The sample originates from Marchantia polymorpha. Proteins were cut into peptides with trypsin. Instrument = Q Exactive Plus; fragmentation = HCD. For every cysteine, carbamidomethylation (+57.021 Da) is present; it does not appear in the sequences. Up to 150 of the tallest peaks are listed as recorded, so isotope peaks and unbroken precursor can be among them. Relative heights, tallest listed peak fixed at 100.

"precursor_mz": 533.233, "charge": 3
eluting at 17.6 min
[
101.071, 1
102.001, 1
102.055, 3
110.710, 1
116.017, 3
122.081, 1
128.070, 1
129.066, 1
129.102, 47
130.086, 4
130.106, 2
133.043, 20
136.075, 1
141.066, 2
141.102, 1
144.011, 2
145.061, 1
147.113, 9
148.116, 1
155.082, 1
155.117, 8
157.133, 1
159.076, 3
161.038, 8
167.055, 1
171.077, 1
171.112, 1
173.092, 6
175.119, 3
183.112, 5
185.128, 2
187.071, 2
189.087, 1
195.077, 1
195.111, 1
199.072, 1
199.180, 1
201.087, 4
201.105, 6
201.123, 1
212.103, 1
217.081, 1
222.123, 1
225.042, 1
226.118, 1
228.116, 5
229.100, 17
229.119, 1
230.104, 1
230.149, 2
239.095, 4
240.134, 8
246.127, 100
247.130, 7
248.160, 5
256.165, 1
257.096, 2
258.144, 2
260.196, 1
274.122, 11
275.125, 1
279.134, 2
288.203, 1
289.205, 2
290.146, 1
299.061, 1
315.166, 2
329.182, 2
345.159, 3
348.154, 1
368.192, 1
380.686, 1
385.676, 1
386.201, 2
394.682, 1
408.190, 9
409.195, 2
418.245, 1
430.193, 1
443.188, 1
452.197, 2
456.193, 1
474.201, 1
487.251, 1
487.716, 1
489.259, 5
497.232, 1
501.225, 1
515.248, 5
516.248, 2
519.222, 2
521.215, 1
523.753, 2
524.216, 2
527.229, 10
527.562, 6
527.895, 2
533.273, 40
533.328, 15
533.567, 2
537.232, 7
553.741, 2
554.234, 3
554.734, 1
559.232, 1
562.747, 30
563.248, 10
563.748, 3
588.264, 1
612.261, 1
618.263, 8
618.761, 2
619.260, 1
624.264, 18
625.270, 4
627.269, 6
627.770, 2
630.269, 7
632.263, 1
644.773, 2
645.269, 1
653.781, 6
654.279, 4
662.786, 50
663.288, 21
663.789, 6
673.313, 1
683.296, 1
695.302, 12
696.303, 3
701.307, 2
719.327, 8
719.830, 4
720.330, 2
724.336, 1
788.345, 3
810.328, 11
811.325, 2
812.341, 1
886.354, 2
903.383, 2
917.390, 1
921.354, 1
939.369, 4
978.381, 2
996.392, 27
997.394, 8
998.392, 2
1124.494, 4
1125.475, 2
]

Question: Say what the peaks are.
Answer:
E immonium 102.06
y1-18 129.10
y1-17 130.09
y1-18 13C 130.11
a1 133.04
int AS-18 141.07
y1 147.11
y1 13C 148.12
int IA-28 157.13
int AS 159.08
int AE-28 173.09
int IA 185.13
int GE 187.07
int SE-28 189.09
int SE-18 199.07
int AE 201.09
int SE 217.08
y2-18 230.15
int EK-18 240.13
a2 246.13
a2 13C 247.13
y2 248.16
int EK 258.14
b2 274.12
b2 13C 275.13
int EKG 315.17
int AEK 329.18
b3 345.16
y6^2 348.15
b7-18^2 385.68
int AEKG 386.20
b7^2 394.68
y3 408.19
y3 13C 409.20
int KGED 430.19
b8-18^2 443.19
b8^2 452.20
b4-18 456.19
b4 474.20
b9^2 487.72
y4-18 519.22
prec-18^3 527.23
prec-18^3 13C 527.56
prec-18^3 13C2 527.90
y4 537.23
y10-18^2 553.74
y10-17^2 554.23
y10-17^2 13C 554.73
y10^2 562.75
y10^2 13C 563.25
y10^2 13C2 563.75
y11-18^2 618.26
y11-18^2 13C 618.76
y11-18^2 13C2 619.26
y5 624.26
y5 13C 625.27
y11^2 627.27
y11^2 13C 627.77
y12-18^2 653.78
y12-18^2 13C 654.28
y12^2 662.79
y12^2 13C 663.29
y12^2 13C2 663.79
y6 695.30
y6 13C 696.30
y13^2 719.33
y13^2 13C 719.83
y13^2 13C2 720.33
y7 810.33
y7 13C 811.33
b8-17 886.35
b8 903.38
y8-18 921.35
y8 939.37
y9-18 978.38
y9 996.39
y9 13C 997.39
y9 13C2 998.39
y10 1124.49

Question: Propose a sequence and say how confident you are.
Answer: CIAEKGEDASECTK (confidence 0.99)

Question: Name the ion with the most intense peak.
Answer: The ion observed at m/z 246.127 is a2. It represents the first 2 residues (CI), charge 1+, minus CO.

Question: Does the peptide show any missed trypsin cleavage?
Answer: Count: 1. Location: after K5.

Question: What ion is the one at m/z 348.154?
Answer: You are looking at y6^2 at m/z 348.154, which corresponds to the last 6 residues (ASECTK), charge 2+.

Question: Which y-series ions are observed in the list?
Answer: y1, y2, y3, y4, y5, y6, y7, y8, y9, y10, y11, y12 and y13.